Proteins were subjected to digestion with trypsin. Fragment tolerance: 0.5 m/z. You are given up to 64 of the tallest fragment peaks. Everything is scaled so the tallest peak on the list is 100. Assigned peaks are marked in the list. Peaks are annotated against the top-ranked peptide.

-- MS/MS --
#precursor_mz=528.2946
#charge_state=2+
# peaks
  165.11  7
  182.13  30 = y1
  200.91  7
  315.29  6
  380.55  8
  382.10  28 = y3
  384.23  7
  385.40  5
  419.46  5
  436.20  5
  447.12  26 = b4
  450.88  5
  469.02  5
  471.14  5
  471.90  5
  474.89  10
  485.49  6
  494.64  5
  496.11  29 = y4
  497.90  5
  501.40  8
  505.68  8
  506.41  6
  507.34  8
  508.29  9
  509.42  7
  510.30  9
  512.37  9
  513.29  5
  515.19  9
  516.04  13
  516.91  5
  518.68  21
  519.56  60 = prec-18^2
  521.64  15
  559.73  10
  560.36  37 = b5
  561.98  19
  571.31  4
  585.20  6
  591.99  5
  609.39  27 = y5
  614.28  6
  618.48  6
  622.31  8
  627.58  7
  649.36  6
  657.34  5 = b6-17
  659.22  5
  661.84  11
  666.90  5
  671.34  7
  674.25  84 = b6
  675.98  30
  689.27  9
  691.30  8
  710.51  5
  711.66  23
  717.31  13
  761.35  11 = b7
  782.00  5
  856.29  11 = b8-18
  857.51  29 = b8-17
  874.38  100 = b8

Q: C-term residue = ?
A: Tyrosine [Y].

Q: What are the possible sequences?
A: LGYILNSIY - 0.95